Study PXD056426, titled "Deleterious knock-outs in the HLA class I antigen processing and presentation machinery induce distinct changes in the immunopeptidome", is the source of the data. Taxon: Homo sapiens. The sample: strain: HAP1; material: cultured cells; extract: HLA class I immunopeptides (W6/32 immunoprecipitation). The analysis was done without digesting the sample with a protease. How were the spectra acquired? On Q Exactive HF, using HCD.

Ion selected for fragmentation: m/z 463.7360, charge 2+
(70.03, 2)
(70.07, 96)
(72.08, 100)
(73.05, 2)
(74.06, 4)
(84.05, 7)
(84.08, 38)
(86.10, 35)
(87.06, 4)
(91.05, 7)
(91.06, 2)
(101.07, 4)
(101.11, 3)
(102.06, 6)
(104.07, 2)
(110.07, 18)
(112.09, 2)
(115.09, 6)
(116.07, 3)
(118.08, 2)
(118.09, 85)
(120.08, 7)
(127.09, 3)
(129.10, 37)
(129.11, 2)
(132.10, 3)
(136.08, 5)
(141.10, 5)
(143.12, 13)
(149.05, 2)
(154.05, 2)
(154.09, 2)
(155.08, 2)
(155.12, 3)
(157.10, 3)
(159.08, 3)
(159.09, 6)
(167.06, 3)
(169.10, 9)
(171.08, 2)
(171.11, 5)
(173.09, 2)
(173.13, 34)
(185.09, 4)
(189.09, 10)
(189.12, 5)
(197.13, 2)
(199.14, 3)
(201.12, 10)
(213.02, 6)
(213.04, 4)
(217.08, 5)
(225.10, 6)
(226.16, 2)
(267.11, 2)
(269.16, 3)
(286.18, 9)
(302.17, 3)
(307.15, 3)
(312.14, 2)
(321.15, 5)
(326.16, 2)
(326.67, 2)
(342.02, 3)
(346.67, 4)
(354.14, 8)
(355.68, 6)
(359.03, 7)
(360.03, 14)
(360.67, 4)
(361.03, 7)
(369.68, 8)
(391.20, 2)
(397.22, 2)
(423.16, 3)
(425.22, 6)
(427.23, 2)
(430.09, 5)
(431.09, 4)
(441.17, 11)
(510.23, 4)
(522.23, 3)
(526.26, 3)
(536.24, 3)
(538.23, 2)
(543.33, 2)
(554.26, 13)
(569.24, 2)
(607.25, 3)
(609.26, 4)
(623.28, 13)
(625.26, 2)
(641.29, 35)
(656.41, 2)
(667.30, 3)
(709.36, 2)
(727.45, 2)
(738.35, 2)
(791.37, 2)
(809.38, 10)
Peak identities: 70.07 = imm P; 72.08 = imm V; 84.05 = imm E-H2O; 86.10 = imm L/I; 102.06 = imm E; 110.07 = imm H; 118.09 = y1; 141.10 = internal-PA-CO; 157.10 = internal-SP-CO; 169.10 = internal-PA; 171.11 = y2-H2O; 173.13 = a2; 185.09 = internal-SP; 189.09 = internal-ES-CO; 189.12 = y2; 201.12 = b2; 217.08 = internal-ES; 225.10 = internal-SH; 267.11 = internal-HE; 286.18 = y3; 312.14 = b6-H2O++; 321.15 = b6++; 354.14 = internal-SHE; 360.67 = b7-H2O++; 369.68 = b7++; 397.22 = a4; 425.22 = b4; 441.17 = internal-SHES; 526.26 = a5; 536.24 = b5-H2O; 554.26 = b5; 623.28 = b6-H2O; 641.29 = b6; 738.35 = b7; 791.37 = b8-H2O; 809.38 = b8
Interpretation: SISHESPAV 0.99
Mods: none; Elemental formula: C39H63N11O15; Theoretical neutral mass: 925.4505 Da; Intensity explained: 66%; Bonds covered: 6 of 8; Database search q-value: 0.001; Protein match: Cell division cycle 7-related protein kinase (CDC7, O00311); Position in protein: 297-305; Taxon: Homo sapiens; Neutral mass: 925.457 Da; Order not fixed by the main ion series: S1-I2, S3-H4